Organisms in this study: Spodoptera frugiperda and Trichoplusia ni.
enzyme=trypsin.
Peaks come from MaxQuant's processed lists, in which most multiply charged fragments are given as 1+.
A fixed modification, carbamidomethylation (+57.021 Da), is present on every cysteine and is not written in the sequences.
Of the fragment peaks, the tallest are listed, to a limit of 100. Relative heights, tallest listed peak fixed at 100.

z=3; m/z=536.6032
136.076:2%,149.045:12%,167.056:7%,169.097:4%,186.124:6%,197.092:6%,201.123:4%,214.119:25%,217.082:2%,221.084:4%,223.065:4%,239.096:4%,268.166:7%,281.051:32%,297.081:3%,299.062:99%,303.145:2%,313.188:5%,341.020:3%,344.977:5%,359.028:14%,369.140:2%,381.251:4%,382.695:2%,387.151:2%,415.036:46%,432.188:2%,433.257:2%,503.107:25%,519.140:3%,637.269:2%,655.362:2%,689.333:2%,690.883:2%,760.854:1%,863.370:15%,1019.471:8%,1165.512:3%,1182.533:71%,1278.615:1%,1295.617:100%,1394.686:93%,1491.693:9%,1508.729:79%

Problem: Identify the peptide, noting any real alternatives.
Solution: VNVLYRPENTCSR (prob. 0.99)

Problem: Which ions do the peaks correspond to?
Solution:
immonium Y	136.076
a2	186.124
b2-NH3	197.092
b2	214.119
b3	313.188
y7++	432.188
int(LYR)	433.257
y5	637.269
y11-NH3++	689.333
y7	863.370
y8	1019.471
y9-NH3	1165.512
y9	1182.533
y10	1295.617
y11	1394.686
y12-NH3	1491.693
y12	1508.729

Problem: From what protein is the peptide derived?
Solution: DNA (cytosine-5)-methyltransferase (LOC113507949, A0A7E5X2L6, Trichoplusia ni), residues 855 to 867 (shared; other genes: 1).

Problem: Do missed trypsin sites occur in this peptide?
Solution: Zero missed sites.

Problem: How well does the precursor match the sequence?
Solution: That is an error of -0.5 ppm, since the calculated m/z is 536.6035.

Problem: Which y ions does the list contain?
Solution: y5, y7, y8, y9, y10, y11 and y12.